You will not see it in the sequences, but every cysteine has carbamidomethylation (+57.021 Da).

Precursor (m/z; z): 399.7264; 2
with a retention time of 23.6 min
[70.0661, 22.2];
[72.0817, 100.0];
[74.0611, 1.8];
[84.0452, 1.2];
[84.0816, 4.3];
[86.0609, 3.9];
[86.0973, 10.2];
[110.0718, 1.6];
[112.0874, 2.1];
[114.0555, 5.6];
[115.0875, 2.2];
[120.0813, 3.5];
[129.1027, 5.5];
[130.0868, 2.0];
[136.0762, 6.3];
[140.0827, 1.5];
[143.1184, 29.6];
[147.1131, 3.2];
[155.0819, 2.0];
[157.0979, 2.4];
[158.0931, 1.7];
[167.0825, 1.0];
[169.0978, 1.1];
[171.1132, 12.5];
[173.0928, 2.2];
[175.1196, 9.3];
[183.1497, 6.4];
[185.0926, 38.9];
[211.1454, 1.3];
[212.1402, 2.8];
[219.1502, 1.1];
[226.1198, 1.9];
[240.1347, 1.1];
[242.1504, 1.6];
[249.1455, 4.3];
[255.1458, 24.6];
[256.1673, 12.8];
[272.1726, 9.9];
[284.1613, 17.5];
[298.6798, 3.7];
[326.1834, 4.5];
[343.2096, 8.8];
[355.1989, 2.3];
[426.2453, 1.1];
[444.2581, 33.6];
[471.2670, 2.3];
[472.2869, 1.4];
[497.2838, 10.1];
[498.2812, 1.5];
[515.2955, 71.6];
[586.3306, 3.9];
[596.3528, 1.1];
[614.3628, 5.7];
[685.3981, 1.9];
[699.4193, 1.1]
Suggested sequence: [Acetyl]-AAVATAPR (99%)
Molecular formula: C34H59N11O11; Mass error: -1.6 ppm; Taxon: Gibberella zeae; Measured neutral mass: 797.438 Da
Annotated peaks: 70.07 [imm. P], 72.08 [imm. V], 74.06 [imm. T], 86.06 [a1+], 112.09 [imm. R-NH3], 114.06 [b1+], 143.12 [internal-AV-CO], 155.08 [internal-AT-H2O], 157.10 [a2+], 158.09 [y1-NH3+], 167.08 [b2-H2O+], 169.10 [internal-AP], 171.11 [internal-AV], 173.09 [internal-AT], 175.12 [y1+], 185.09 [b2+], 242.15 [internal-AVA], 249.15 [y5-H2O++], 255.15 [y2-NH3+], 256.17 [a3+], 272.17 [y2+], 284.16 [b3+], 298.68 [y6-H2O++], 326.18 [y3-NH3+], 343.21 [y3+], 355.20 [b4+], 426.25 [y4-H2O+], 444.26 [y4+], 497.28 [y5-H2O+], 515.30 [y5+], 596.35 [y6-H2O+], 614.36 [y6+], 685.40 [y7+]

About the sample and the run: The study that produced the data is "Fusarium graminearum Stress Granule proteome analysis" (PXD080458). Sample source (organism): Fusarium graminearum. Sample details: extract: stress granule-enriched fraction. Enzymatic digestion was performed using trypsin. MS instrument: Q Exactive.